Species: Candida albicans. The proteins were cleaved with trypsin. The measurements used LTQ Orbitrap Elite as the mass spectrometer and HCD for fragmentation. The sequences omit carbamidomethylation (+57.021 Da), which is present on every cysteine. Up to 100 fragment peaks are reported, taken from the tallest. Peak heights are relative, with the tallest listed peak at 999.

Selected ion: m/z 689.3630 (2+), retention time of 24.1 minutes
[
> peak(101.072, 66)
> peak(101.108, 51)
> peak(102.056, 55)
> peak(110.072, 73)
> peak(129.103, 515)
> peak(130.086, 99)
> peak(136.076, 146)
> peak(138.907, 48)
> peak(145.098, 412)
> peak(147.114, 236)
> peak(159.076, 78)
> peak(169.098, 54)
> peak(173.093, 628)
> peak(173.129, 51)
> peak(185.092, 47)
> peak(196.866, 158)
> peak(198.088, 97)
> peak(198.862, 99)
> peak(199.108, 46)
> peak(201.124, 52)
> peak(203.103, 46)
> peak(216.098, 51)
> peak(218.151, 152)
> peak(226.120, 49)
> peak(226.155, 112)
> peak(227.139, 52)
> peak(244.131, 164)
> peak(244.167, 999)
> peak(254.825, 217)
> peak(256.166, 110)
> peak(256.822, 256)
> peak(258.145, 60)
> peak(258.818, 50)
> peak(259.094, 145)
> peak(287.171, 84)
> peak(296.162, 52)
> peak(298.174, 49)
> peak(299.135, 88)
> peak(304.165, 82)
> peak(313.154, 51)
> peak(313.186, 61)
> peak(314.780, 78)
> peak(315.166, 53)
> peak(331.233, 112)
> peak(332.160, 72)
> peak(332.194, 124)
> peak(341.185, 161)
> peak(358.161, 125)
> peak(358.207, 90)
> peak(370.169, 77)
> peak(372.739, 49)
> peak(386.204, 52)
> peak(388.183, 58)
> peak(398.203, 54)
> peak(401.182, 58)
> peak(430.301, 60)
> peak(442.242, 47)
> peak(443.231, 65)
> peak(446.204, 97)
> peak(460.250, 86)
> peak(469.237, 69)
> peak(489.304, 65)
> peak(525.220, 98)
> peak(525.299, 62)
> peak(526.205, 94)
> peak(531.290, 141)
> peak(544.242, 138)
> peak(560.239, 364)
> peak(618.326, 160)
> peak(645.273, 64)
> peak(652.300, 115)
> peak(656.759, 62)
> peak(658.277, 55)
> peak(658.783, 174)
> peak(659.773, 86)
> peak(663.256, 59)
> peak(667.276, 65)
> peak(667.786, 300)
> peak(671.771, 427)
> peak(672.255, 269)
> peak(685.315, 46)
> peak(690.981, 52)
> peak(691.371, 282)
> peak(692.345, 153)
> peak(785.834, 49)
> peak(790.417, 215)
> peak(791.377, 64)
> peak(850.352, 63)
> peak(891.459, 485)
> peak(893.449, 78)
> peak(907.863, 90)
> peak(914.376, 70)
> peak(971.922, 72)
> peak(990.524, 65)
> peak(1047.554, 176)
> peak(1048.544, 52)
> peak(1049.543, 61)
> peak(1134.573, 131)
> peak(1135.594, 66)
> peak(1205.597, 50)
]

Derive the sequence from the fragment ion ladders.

The uncharged mass of the precursor at m/z 689.3630 (2+) is 1376.711 Da.

y ladder, starting at 19.018 for water plus a proton, read from the C-terminus:
y1 147.114: +128.096 = K
y2 218.151: +71.037 = A
y3 332.194: +114.043 = N
y4 460.250: +128.056 = Q
y5 531.290: +71.040 = A
y6 618.326: +87.036 = S
y8 790.417: +172.091 = perhaps A + T (order unknown)
y9 891.459: +101.042 = T
y10 990.524: +99.065 = V
y11 1047.554: +57.030 = G
y12 1134.573: +87.019 = S
y13 1205.597: +71.024 = A
Going from the last y ion to the whole peptide (MH+): 172.12 = a gap, not read here

Take a proton (1.007) as the start and read the b series from the N-terminus:
b2 173.093: +172.086 = perhaps A + T (order unknown)
b3 244.131: +71.038 = A
b5 388.183: +144.052 = perhaps G + S (order unknown)

These singly charged ions give only part of the sequence: [172.086]ASGVT[172.091]SAQNAK.

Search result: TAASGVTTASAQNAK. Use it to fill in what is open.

The gap of 172.086 is TA, calculated 172.085.
The gap of 172.091 is TA, calculated 172.085.
Total: 1376.690 Da calculated, 1376.711 Da from the precursor.

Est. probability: 0.90
Explained peaks: 173.093 is b2, 129.103 is y1-H2O, 891.459 is y9, 145.098 is a2, 147.114 is y1, 790.417 is y8, 1047.554 is y11, 244.131 is b3, 618.326 is y6, 218.151 is y2, 531.290 is y5, 1134.573 is y12, 332.194 is y3, 130.086 is y1-NH3, 198.088 is ASG-H2O internal, 460.250 is y4, 370.169 is b5-H2O, 469.237 is b6-H2O, 101.072 is immonium Q, 990.524 is y10, 443.231 is y4-NH3, 258.145 is GVT internal, 401.182 is SAQN internal, 388.183 is b5, 315.166 is y3-NH3, 201.124 is y2-NH3, 313.154 is b4-H2O, 216.098 is ASG internal, 101.108 is immonium K, 1205.597 is y13, 226.120 is b3-H2O, 442.242 is y4-H2O